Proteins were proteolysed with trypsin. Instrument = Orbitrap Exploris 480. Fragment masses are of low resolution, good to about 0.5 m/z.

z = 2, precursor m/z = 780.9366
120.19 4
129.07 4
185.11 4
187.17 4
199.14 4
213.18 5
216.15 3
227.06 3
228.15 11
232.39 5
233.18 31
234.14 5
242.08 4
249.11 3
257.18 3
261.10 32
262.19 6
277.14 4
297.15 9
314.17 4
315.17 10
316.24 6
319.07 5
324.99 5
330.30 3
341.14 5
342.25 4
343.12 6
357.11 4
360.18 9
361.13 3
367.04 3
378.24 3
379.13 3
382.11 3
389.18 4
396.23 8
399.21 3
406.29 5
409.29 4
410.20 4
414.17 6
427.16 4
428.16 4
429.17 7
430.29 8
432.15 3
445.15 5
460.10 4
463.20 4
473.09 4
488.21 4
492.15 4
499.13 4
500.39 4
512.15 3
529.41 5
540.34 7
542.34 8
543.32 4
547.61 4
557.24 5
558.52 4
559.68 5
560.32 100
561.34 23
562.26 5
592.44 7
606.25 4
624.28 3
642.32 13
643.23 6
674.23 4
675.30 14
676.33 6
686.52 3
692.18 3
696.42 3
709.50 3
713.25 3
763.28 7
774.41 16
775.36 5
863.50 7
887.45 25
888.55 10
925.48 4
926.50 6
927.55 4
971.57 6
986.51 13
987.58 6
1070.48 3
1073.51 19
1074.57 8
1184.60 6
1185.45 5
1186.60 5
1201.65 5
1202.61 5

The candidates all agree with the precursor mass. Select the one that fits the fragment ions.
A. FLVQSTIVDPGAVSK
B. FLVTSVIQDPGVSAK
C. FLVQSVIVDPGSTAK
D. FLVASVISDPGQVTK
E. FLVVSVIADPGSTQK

The answer is FLVQSVIVDPGSTAK, option C. Count of matched b and y ions: 10 for A, 5 for B, 14 for C, 4 for D and 6 for E.

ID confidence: 99%
Peak identities:
y1-H2O	129.07
a2	233.18
b2	261.10
y3	319.07
b3	360.18
y4-NH3	389.18
y4	406.29
y5	463.20
b4	488.21
b5-H2O	557.24
y6	560.32
y6 iso1	561.34
y13-H2O 2+ or y13-NH3 2+	642.32
y7	675.30
y7 iso1	676.33
y8	774.41
y8 iso1	775.36
y9	887.45
y9 iso1	888.55
y10	986.51
y10 iso1	987.58
y11	1073.51
y11 iso1	1074.57
y12-NH3	1184.60
y12-NH3 iso1	1185.45
y12	1201.65